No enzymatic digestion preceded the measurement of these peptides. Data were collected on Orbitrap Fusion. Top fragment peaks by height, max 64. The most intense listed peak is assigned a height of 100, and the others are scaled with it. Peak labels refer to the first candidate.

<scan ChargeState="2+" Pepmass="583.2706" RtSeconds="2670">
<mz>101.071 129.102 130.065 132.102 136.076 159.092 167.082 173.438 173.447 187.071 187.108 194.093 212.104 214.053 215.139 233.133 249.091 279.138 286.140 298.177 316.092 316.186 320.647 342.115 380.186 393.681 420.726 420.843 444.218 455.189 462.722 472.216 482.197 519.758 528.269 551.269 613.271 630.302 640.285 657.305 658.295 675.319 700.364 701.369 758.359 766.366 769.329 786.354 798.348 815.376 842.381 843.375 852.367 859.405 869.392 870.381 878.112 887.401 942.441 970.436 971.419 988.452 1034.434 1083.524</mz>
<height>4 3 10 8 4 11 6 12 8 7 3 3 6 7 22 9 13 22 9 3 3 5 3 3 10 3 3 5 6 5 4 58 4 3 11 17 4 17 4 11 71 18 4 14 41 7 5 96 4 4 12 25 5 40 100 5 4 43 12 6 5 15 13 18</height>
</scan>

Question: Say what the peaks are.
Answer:
mz,ion
132.102,y1
279.138,y2
380.186,y3
472.216,b4
658.295,b5
786.354,b6
393.681,b6(2+)
887.401,b7
1034.434,b8
215.139,y2-64
316.186,y3-64
455.189,b4-17
640.285,b5-18
320.647,b5-18(2+)
769.329,b6-17
869.392,b7-18
870.381,b7-17
970.436,b8-64
444.218,a4
630.302,a5
758.359,a6
859.405,a7
551.269,prec-64(2+)
187.071,internal EG
249.091,internal TM[Oxidation]
101.071,immonium Q
159.092,immonium W

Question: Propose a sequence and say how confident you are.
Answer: REGEWQTM[Oxidation]I 99%

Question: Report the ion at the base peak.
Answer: m/z 869.392 = b7-18; the first 7 residues (REGEWQT), charge 1+ after loss of water.

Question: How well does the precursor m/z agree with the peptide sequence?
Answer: The theoretical value, m/z 583.2690, yields a relative error of +2.8 ppm.

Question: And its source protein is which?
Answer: Ran-binding protein 9 (RANBP9, Q96S59), residues 361 to 369.

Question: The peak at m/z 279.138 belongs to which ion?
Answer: The peak at m/z 279.138 belongs to y2, i.e. the last 2 residues (MI), charge 1+.